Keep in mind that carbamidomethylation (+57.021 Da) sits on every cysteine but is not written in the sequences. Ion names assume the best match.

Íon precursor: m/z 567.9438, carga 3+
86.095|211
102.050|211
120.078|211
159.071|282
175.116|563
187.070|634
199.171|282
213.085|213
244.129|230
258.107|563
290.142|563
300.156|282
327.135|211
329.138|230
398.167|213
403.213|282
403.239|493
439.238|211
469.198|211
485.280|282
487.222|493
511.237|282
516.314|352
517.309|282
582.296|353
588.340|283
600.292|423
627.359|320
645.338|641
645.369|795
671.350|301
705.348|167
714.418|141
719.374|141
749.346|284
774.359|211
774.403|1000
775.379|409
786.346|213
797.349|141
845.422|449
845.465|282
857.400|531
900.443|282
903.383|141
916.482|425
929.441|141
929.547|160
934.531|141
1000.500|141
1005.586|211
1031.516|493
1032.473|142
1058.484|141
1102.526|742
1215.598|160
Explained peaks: 175.116 y1+ +R, 290.142 y2+ +D, 516.314 y4+ +LL, 645.369 y5+ +E, 774.403 y6+ +E, 845.422 y7+ +A, 916.482 y8+ +A, 1031.516 y9+ +D, 1102.526 y10+ +A, 1215.598 y11+ +L, 187.070 b2+ +DA, 258.107 b3+ +A, 487.222 b6+ +SAA, 600.292 b7+ +L, 857.400 b10+ +ADA, 327.135 b4-H2O+, 398.167 b5-H2O+, 469.198 b6-H2O+, 582.296 b7-H2O+, 300.156 LAD internal, 86.095 imm(L/I)
Suggested sequence: DAASAALADAAEELLDR (0.99)
PTMs: none
Calculated mass: 1700.8217 Da
Share of listed intensity explained: 53%
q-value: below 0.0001
From protein: Glutamate-rich protein 1 (ERICH1, Q86X53)
Position in protein: 359-375
Observed mass: 1700.810 Da
Order taken from the database: D1-A2, S4-A6

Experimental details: Source species: Homo sapiens. Sample conditions: material: induced pluripotent stem cells; strain: 32R1-P32. The protease used was trypsin. Acquired on TripleTOF 5600.